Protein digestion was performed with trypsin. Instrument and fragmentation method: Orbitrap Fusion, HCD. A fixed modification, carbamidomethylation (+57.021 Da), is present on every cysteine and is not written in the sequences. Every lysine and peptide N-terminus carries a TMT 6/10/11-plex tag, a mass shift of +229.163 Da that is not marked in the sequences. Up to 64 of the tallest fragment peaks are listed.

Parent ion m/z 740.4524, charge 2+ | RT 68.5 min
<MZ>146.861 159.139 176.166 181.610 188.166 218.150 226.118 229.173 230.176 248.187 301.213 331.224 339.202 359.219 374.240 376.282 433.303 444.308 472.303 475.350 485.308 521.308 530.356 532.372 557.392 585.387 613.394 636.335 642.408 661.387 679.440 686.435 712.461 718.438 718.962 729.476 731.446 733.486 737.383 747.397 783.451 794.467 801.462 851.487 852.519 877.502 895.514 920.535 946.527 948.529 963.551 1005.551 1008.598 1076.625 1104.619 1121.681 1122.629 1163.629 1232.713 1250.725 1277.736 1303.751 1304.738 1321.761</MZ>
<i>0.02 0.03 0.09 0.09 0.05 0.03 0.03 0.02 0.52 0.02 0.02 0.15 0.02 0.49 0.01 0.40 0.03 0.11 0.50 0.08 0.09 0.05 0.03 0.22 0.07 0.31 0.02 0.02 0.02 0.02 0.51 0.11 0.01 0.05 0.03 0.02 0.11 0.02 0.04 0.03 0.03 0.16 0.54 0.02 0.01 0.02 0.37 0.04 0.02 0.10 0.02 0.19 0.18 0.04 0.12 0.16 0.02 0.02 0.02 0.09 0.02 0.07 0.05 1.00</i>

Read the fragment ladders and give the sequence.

The neutral mass is 1478.890 Da for the 2+ precursor at m/z 740.4524.

y ions, from the C-terminus, starting at water plus a proton (19.018):
y1 376.282: +357.264 = K(+229.16)
y2 475.350: +99.068 = V
y3 532.372: +57.022 = G
y4 679.440: +147.068 = F
y5 794.467: +115.027 = D
y6 895.514: +101.047 = T
y7 1008.598: +113.084 = L/I
y8 1121.681: +113.083 = L/I
Beyond the last y ion, up to the whole peptide (MH+): 358.22 = E with the terminal +229.16

b-ion series, N-terminus onward, starting at 1.007 (a proton):
b1 359.219: +358.212 = E with the terminal +229.16
b2 472.303: +113.084 = L/I
b3 585.387: +113.084 = L/I
b4 686.435: +101.048 = T
b5 801.462: +115.027 = D
b6 948.529: +147.067 = F
b7 1005.551: +57.022 = G
b8 1104.619: +99.068 = V
Step from the last b ion to MH+ less water: 357.27 = K(+229.16)

ELITDFGVK is the matched peptide, and its calculated mass is 1478.875 Da. Caveat: nothing in these steps tells L from I.

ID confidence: 99%
Fragment ions: [(331.224, "a(1)+"), (359.219, "b(1)+"), (376.282, "y(1)+"), (444.308, "a(2)+"), (472.303, "b(2)+"), (475.350, "y(2)+"), (532.372, "y(3)+"), (557.392, "a(3)+"), (585.387, "b(3)+"), (679.440, "y(4)+"), (686.435, "b(4)+"), (731.446, "precursor-H2O++"), (783.451, "b(5)-H2O+"), (794.467, "y(5)+"), (801.462, "b(5)+"), (877.502, "y(6)-H2O+"), (895.514, "y(6)+"), (920.535, "a(6)+"), (948.529, "b(6)+"), (1005.551, "b(7)+"), (1008.598, "y(7)+"), (1076.625, "a(8)+"), (1104.619, "b(8)+"), (1121.681, "y(8)+")]